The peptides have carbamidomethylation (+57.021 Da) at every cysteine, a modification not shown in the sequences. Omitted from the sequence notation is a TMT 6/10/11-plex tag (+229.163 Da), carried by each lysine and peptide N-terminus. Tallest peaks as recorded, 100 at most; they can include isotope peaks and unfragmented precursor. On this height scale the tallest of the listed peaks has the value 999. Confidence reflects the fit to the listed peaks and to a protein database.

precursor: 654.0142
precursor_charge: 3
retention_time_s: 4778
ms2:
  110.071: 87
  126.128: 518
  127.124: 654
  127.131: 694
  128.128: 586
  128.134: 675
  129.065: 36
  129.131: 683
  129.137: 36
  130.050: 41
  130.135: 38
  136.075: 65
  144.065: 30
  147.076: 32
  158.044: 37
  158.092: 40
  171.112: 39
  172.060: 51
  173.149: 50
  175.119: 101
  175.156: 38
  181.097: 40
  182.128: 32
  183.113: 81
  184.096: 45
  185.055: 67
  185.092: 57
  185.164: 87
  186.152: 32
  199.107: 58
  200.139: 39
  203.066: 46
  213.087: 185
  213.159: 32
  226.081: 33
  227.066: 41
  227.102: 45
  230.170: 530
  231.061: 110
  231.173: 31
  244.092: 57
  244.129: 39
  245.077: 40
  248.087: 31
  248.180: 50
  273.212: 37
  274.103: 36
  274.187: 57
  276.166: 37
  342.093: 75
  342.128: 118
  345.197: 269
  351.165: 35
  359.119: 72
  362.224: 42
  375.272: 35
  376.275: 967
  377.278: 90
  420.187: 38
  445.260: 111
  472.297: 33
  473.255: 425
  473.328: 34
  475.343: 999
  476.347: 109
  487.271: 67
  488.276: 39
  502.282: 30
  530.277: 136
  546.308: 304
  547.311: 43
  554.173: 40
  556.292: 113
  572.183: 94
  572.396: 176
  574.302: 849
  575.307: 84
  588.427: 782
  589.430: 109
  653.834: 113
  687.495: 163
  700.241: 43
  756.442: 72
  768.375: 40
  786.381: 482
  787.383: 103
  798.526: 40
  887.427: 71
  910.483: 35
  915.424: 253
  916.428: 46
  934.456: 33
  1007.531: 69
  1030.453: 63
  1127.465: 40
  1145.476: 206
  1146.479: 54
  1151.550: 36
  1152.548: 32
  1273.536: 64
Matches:
1) DQTPDEN(+0.98)DQVIVK (99%)
Mods: deamidation on N7
Calculated monoisotopic mass: 1959.0202 Da
Matched intensity: 84%
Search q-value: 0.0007
Organism: Homo sapiens
Marked peaks:
y1 +K	376.275
y2 +V	475.343
y3 +I	588.427
y4 +V	687.495
b1 +D	345.197
b2 +Q	473.255
b3 +T	574.302
b5 +PD	786.381
b6 +E	915.424
b7 +N(+0.98)	1030.453
b8 +D	1145.476
b9 +Q	1273.536
y5-NH3	798.526
b3-H2O	556.292
b5-H2O	768.375
b8-H2O	1127.465
a2	445.260
a3	546.308
a6	887.427
int. TP-CO	171.112
int. TP-H2O	181.097
int. PD-CO	185.092
int. VI-CO	185.164
int. TP	199.107
int. N(+0.98)D-CO	203.066
int. PD	213.087
int. VI	213.159
int. DE-H2O	227.066
int. N(+0.98)D	231.061
int. DQ	244.092
int. DE	245.077
int. PDE	342.128
int. N(+0.98)DQ	359.119
int. PDEN(+0.98)D	572.183
int. PDEN(+0.98)DQ	700.241
cleaved tag	230.170
reporter ion	126.128
reporter ion	127.124
reporter ion	127.131
reporter ion	128.128
reporter ion	128.134
reporter ion	129.131
reporter ion	129.137
reporter ion	130.135
cleaved tag isotope	231.173
y1 isotope	377.278
y2 isotope	476.347
a3 isotope	547.311
b3 isotope	575.307
y3 isotope	589.430
b5 isotope	787.383
b6 isotope	916.428
b8 isotope	1146.479

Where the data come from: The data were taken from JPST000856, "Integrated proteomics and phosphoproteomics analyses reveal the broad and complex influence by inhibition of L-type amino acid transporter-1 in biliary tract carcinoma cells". Sample species: Homo sapiens. Conditions of this sample: strain: KKU-055; material: biliary tract cancer cells; extract: whole proteome. Digested with trypsin. Data acquired on Q Exactive.